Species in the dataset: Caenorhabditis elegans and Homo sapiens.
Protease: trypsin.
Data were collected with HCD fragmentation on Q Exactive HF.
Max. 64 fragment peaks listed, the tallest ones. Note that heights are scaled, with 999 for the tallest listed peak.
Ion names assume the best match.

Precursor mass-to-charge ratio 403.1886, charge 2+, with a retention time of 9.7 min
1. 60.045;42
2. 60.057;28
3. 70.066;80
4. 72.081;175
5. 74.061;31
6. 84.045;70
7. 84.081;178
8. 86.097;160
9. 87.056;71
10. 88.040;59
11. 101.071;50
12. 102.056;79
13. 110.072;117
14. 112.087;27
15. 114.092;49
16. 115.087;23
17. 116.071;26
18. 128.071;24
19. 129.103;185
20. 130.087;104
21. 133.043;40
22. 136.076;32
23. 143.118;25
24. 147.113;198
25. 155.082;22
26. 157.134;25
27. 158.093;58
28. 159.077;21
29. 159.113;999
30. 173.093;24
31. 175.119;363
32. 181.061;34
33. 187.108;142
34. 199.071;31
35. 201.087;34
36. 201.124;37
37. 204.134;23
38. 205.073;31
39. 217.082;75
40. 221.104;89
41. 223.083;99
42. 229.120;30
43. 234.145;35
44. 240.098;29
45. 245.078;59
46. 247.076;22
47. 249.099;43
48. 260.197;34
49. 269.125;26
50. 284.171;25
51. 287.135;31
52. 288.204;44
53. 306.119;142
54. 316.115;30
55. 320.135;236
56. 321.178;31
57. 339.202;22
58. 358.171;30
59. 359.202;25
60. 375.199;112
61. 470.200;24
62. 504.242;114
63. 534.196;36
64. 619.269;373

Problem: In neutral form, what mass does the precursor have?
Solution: The neutral mass is 804.363 Da, from (m/z − 1.00728) × 2.

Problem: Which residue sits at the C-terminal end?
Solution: Arginine, written R.

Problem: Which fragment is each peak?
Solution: 175.119: y_1 | 375.199: y_3 | 504.242: y_4 | 619.269: y_5 | 187.108: b_2 | 158.093: y_1-NH3 | 287.135: y_2-NH3 | 358.171: y_3-NH3 | 60.045: a_1 | 159.113: a_2 | 173.093: int. EA-CO | 201.087: int. EA | 217.082: int. DE-CO | 245.078: int. DE | 316.115: int. DEA | 72.081: immonium V | 84.045: immonium E-H2O | 88.040: immonium D | 102.056: immonium E | 112.087: immonium R-NH3

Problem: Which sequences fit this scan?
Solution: SVDEAER
Confidence: 95%
Runners-up: none close

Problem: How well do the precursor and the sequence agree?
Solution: Theoretical m/z = 403.1880, thus error = +1.6 ppm.

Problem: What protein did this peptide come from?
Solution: Rootletin-like coiled-coil domain-containing protein (lfi-1, A0A5E4LWV7, Caenorhabditis elegans), residues 669 to 675.

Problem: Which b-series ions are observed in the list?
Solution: b2.